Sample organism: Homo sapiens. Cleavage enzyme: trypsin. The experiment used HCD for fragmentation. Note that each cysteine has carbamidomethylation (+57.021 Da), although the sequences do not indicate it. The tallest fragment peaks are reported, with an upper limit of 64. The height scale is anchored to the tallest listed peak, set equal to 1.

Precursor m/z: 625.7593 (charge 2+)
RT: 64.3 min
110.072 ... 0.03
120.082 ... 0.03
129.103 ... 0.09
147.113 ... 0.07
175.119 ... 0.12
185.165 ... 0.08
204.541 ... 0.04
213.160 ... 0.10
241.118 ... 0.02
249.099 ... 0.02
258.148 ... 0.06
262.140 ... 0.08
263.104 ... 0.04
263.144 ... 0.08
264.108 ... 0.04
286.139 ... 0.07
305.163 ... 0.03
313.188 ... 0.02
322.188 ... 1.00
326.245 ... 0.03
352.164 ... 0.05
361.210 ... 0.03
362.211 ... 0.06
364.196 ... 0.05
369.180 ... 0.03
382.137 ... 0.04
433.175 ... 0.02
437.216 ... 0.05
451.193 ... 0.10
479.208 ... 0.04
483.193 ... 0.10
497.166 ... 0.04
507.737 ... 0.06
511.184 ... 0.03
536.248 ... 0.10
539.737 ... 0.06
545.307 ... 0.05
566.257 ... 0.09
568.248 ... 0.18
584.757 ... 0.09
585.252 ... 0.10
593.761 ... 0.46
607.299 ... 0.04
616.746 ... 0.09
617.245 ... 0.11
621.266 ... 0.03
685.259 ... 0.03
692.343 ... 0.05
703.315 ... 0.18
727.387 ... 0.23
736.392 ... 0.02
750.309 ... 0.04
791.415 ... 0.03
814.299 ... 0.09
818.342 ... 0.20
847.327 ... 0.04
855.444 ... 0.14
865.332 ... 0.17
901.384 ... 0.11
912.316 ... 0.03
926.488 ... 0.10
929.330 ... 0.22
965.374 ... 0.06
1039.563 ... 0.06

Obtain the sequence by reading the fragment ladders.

The neutral mass of the precursor (m/z 625.7593, 2+) is 1249.504 Da.

y-ion ladder, read starting at the C-terminus, from H2O plus a proton (19.018):
y1 175.119: +156.101 = R
y2 322.188: +147.069 = F
y3 437.216: +115.028 = D
y4 566.257: +129.041 = E
y5 703.315: +137.058 = H
y6 818.342: +115.027 = D
y7 965.374: +147.032 = M(+15.99)
Difference between MH+ and the last y ion: 285.14 = a gap consistent with E + R, or V + W

Reading from the N-terminal end, the b series starts at a proton (1.007):
b(n) 286.139: +285.132 = a gap consistent with E + R, or V + W
b(n) 433.175: +147.036 = M(+15.99)
b(n) 685.259: +252.084 = a gap consistent with D + H
b(n) 814.299: +129.040 = E
b(n) 929.330: +115.031 = D
Step from the last b ion to MH+ less water: 303.17 = a gap consistent with F + R

Combined: <gap 285.132>M(ox)DHEDFR. These steps give only the mass of each gap.

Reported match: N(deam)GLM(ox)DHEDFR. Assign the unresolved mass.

Gap 285.132 -> N(deam)GL (285.132)
The peptide's calculated mass is 1249.503 Da.

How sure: 99%
Interpreted peaks: 322.188 (y2+) | 593.761 (precursor-CH4SO++) | 929.330 (b8+) | 818.342 (y6+) | 703.315 (y5+) | 568.248 (y9++) | 865.332 (b8-CH4SO+) | 175.119 (y1+) | 617.245 (precursor-NH3++) | 901.384 (y7-CH4SO+) | 536.248 (y9-CH4SO++) | 451.193 (y7-CH4SO++) | 483.193 (y7++) | 566.257 (y4+) | 814.299 (b7+) | 286.139 (b3+) | 507.737 (y8-CH4SO++) | 258.148 (a3+) | 965.374 (y7+) | 539.737 (y8++) | 437.216 (y3+) | 352.164 (y5++) | 750.309 (b7-CH4SO+) | 263.104 (int(DF)) | 382.137 (int(DHE)) | 497.166 (int(DHED)) | 120.082 (imm. F) | 369.180 (b4-CH4SO+) | 110.072 (imm. H) | 685.259 (b6+) | 621.266 (b6-CH4SO+) | 305.163 (y2-NH3+) | 433.175 (b4+)